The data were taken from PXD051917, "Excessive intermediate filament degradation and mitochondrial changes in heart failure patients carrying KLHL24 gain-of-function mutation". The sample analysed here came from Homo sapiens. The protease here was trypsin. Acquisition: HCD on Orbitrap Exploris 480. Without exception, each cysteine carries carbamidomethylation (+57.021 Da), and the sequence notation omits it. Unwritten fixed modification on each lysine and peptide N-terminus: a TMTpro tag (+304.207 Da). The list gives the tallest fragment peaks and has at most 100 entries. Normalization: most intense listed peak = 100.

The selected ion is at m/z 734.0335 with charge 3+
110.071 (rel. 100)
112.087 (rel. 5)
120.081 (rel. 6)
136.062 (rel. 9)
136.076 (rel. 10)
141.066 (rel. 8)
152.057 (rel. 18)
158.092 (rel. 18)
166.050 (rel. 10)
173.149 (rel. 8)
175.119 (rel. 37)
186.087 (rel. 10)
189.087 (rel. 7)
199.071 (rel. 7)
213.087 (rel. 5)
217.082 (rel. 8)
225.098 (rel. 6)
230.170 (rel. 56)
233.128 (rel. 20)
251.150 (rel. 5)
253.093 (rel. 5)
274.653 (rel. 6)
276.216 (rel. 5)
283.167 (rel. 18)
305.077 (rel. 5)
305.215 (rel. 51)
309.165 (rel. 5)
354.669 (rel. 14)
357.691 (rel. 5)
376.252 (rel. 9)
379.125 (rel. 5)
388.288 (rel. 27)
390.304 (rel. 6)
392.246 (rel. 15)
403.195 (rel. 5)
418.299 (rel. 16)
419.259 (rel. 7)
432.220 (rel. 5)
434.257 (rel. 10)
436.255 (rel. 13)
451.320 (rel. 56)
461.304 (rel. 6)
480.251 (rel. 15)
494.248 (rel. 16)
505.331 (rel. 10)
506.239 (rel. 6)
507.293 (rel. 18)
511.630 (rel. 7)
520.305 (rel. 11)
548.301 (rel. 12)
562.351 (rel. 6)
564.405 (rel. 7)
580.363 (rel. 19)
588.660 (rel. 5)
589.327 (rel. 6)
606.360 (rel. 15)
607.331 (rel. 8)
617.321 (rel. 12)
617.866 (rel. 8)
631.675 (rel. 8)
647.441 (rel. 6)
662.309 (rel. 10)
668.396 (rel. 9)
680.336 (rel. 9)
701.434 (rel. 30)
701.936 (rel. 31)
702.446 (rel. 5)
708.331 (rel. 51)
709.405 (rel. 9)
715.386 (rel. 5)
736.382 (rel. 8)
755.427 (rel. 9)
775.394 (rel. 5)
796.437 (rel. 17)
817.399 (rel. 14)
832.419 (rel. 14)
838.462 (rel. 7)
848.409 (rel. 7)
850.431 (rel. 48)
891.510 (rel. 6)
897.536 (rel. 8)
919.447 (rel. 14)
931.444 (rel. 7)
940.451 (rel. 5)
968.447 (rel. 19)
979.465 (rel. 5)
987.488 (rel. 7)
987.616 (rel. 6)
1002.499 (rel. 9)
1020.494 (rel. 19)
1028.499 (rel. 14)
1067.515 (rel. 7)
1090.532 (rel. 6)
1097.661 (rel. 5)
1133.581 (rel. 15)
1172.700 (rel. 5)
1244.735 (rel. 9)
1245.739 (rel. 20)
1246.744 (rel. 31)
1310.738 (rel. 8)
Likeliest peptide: ENCPYVITSGITEQER, 0.99
Modified residues: only the fixed ones; Theoretical neutral mass: 2199.0802 Da; Mass error: -0.7 ppm; Share of listed intensity explained: 24%; Backbone bonds with an ion: 12 of 15; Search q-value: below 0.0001; Observed mass: 2199.079 Da
Fragment ions: [(112.09, "imm R-NH3"), (136.08, "imm Y"), (158.09, "y1-NH3"), (175.12, "y1"), (305.22, "intact tag"), (432.22, "y3"), (434.26, "b1"), (520.31, "a2"), (548.30, "b2"), (662.31, "y5"), (680.34, "a3"), (708.33, "b3"), (775.39, "y6"), (832.42, "y7"), (919.45, "y8"), (940.45, "a5"), (968.45, "b5"), (1020.49, "y9"), (1067.52, "b6"), (1133.58, "y10")]
Looks chimeric with: MAVEDHLKTEEELSEEK, 4+, precursor 733.15. Ions: y1 451.32, b2 507.29, y2 580.36, b3 606.36, y3 709.41, y4 796.44, b5 850.43, b6 987.49